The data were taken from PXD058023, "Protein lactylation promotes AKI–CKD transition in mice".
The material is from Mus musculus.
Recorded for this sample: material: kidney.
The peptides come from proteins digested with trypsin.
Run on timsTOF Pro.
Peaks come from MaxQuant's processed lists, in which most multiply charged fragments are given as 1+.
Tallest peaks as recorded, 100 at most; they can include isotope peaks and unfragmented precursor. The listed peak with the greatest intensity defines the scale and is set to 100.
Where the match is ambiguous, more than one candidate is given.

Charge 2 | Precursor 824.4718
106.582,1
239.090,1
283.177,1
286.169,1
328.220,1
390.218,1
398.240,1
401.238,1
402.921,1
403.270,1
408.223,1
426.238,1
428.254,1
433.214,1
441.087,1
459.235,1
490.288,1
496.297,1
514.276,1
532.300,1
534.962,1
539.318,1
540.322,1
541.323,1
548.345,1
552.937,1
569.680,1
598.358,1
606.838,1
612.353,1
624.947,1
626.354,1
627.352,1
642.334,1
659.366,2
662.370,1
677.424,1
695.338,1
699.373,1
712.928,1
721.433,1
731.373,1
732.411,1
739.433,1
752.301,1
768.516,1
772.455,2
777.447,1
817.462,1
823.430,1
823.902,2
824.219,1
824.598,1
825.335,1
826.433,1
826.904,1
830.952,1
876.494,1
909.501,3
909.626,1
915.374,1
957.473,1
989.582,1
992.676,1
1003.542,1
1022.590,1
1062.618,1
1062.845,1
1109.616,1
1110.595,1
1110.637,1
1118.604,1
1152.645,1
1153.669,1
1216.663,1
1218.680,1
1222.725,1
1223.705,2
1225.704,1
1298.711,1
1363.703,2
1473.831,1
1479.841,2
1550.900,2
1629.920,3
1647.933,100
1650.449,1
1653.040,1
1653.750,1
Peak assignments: 398.240 a5, 408.223 b5-18, 426.238 b5, 496.297 y4, 539.318 b6, 598.358 a7, 612.353 b12^2+, 626.354 b7, 642.334 y5-17, 659.366 y5, 721.433 b8-18, 739.433 b8, 772.455 y6, 876.494 b9, 909.501 y7, 989.582 b10, 1022.590 y8, 1109.616 y9, 1152.645 b11, 1222.725 y10, 1223.705 b12, 1473.831 b14, 1479.841 y13, 1550.900 y14, 1647.933 parent
Best candidate: PAGSLISLHIYALHR - 90%
Modified residues: none; Mass error: +2.1 ppm; Share of listed intensity explained: 77%; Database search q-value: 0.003; Protein's organism: Mus musculus; Observed mass: 1646.929 Da; Peptide ends: one end was not made by the enzyme; Order taken from the database: G3-L5, L13-H14